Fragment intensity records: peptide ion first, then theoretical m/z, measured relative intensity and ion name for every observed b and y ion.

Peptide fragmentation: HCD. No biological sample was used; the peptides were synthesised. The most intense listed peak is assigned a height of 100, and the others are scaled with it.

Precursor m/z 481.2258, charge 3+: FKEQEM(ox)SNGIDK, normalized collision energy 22
mz 147.11, abundance 18, id y1
mz 262.14, abundance 27, id y2
mz 267.14, abundance 2, id b4++
mz 273.65, abundance 4, id y5++
mz 276.17, abundance 35, id b2
mz 317.16, abundance 8, id y6++
mz 331.66, abundance 25, id b5++
mz 375.22, abundance 7, id y3
mz 390.68, abundance 31, id y7++
mz 405.18, abundance 54, id b6++
mz 432.25, abundance 53, id y4
mz 448.69, abundance 11, id b7++
mz 455.20, abundance 19, id y8++
mz 505.72, abundance 13, id b8++
mz 519.23, abundance 5, id y9++
mz 533.27, abundance 16, id b4
mz 534.23, abundance 6, id b9++
mz 546.29, abundance 37, id y5
mz 583.75, abundance 21, id y10++
mz 590.77, abundance 2, id b10++
mz 633.32, abundance 100, id y6
mz 647.80, abundance 82, id y11++
mz 662.31, abundance 25, id b5
mz 780.36, abundance 20, id y7
mz 809.35, abundance 5, id b6
mz 896.38, abundance 2, id b7
mz 909.40, abundance 3, id y8
mz 1010.42, abundance 1, id b8
mz 1067.45, abundance 3, id b9

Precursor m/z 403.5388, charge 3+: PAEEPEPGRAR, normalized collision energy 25
mz 169.10, abundance 15, id b2
mz 175.12, abundance 4, id y1
mz 278.67, abundance 29, id y5++
mz 298.14, abundance 7, id b3
mz 391.72, abundance 41, id y7++
mz 427.18, abundance 10, id b4
mz 456.24, abundance 20, id y8++
mz 520.76, abundance 82, id y9++
mz 556.28, abundance 100, id y10++
mz 653.28, abundance 4, id b6

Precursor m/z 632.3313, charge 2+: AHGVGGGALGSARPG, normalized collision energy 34
mz 173.09, abundance 5, id y2
mz 209.10, abundance 100, id b2
mz 266.12, abundance 54, id b3
mz 329.19, abundance 2, id y7++
mz 329.19, abundance 2, id y3
mz 365.19, abundance 15, id b4
mz 400.23, abundance 2, id y4
mz 422.21, abundance 5, id b5
mz 479.24, abundance 2, id b6
mz 487.26, abundance 2, id y5
mz 536.26, abundance 2, id b7
mz 544.28, abundance 10, id y6
mz 546.29, abundance 3, id b13++
mz 596.81, abundance 35, id y14++
mz 607.29, abundance 3, id b8
mz 657.37, abundance 6, id y7
mz 720.38, abundance 2, id b9
mz 728.40, abundance 4, id y8
mz 777.40, abundance 1, id b10
mz 785.43, abundance 6, id y9
mz 842.45, abundance 12, id y10
mz 864.43, abundance 1, id b11
mz 899.47, abundance 54, id y11
mz 998.54, abundance 18, id y12
mz 1055.56, abundance 81, id y13

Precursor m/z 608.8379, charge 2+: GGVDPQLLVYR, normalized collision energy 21
mz 115.05, abundance 1, id b2
mz 175.12, abundance 5, id y1
mz 214.12, abundance 23, id b3
mz 329.15, abundance 60, id b4
mz 338.18, abundance 22, id y2
mz 396.24, abundance 1, id y6++
mz 426.20, abundance 3, id b5
mz 437.25, abundance 24, id y3
mz 444.77, abundance 100, id y7++
mz 502.28, abundance 42, id y8++
mz 550.33, abundance 20, id y4
mz 551.82, abundance 6, id y9++
mz 554.26, abundance 5, id b6
mz 580.33, abundance 2, id y10++
mz 663.42, abundance 9, id y5
mz 667.34, abundance 11, id b7
mz 780.43, abundance 13, id b8
mz 791.48, abundance 5, id y6
mz 879.49, abundance 11, id b9
mz 888.53, abundance 81, id y7
mz 1003.56, abundance 26, id y8
mz 1042.56, abundance 2, id b10
mz 1102.63, abundance 1, id y9

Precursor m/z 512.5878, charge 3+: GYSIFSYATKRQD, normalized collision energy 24
mz 134.04, abundance 2, id y1
mz 221.09, abundance 11, id b2
mz 308.12, abundance 5, id b3
mz 359.70, abundance 1, id y6++
mz 418.20, abundance 1, id y3
mz 441.23, abundance 2, id y7++
mz 484.74, abundance 7, id y8++
mz 546.30, abundance 1, id y4
mz 558.28, abundance 42, id y9++
mz 614.82, abundance 18, id y10++
mz 647.35, abundance 2, id y5
mz 658.34, abundance 100, id y11++
mz 718.38, abundance 3, id y6
mz 881.45, abundance 1, id y7
mz 968.48, abundance 2, id y8
mz 1115.55, abundance 1, id y9

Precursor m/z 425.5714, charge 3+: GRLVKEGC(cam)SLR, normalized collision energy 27
mz 175.12, abundance 18, id y1
mz 214.13, abundance 8, id b2
mz 268.14, abundance 7, id y4++
mz 277.69, abundance 2, id b5++
mz 288.20, abundance 11, id y2
mz 296.65, abundance 3, id y5++
mz 327.21, abundance 14, id b3
mz 342.21, abundance 56, id b6++
mz 361.17, abundance 2, id y6++
mz 370.72, abundance 14, id b7++
mz 375.24, abundance 44, id y3
mz 425.22, abundance 22, id y7++
mz 450.74, abundance 3, id b8++
mz 474.75, abundance 6, id y8++
mz 494.26, abundance 4, id b9++
mz 531.29, abundance 12, id y9++
mz 535.27, abundance 27, id y4
mz 550.80, abundance 3, id b10++
mz 554.38, abundance 45, id b5
mz 592.29, abundance 100, id y5
mz 683.42, abundance 4, id b6
mz 721.33, abundance 42, id y6
mz 740.44, abundance 2, id b7
mz 849.42, abundance 4, id y7

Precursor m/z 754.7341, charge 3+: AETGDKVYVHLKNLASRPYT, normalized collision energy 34
mz 120.07, abundance 20, id y1
mz 201.09, abundance 47, id b2
mz 302.13, abundance 8, id b3
mz 525.29, abundance 19, id y9++
mz 550.77, abundance 18, id b10++
mz 623.31, abundance 24, id y5
mz 650.36, abundance 29, id y11++
mz 694.35, abundance 48, id y6
mz 701.35, abundance 17, id b7
mz 728.38, abundance 12, id b13++
mz 781.43, abundance 23, id y13++
mz 807.44, abundance 39, id y7
mz 830.96, abundance 18, id y14++
mz 864.41, abundance 13, id b8
mz 895.01, abundance 10, id y15++
mz 921.48, abundance 100, id y8
mz 963.48, abundance 23, id b9
mz 981.03, abundance 13, id y17++
mz 1031.56, abundance 26, id y18++
mz 1049.57, abundance 65, id y9
mz 1100.54, abundance 12, id b10
mz 1162.66, abundance 31, id y10
mz 1299.72, abundance 22, id y11
mz 1398.79, abundance 12, id y12

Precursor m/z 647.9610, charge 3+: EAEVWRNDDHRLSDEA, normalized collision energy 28
mz 201.09, abundance 45, id b2
mz 330.13, abundance 18, id b3
mz 414.20, abundance 14, id y7++
mz 471.72, abundance 23, id y8++
mz 664.30, abundance 35, id y11++
mz 690.34, abundance 14, id y6
mz 757.34, abundance 92, id y12++
mz 806.88, abundance 71, id y13++
mz 827.40, abundance 42, id y7
mz 862.39, abundance 41, id b14++
mz 871.40, abundance 100, id y14++
mz 906.92, abundance 18, id y15++
mz 926.91, abundance 24, id b15++
mz 942.43, abundance 10, id y8
mz 1000.45, abundance 10, id b8
mz 1115.48, abundance 11, id b9

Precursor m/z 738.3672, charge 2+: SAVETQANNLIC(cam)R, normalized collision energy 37
mz 159.08, abundance 47, id b2
mz 175.12, abundance 31, id y1
mz 258.14, abundance 32, id b3
mz 335.15, abundance 38, id y2
mz 387.19, abundance 6, id b4
mz 448.23, abundance 30, id y3
mz 561.32, abundance 16, id y4
mz 675.36, abundance 24, id y5
mz 789.40, abundance 53, id y6
mz 860.44, abundance 100, id y7
mz 988.50, abundance 57, id y8
mz 1028.50, abundance 5, id b10
mz 1089.55, abundance 78, id y9
mz 1218.59, abundance 54, id y10
mz 1317.66, abundance 9, id y11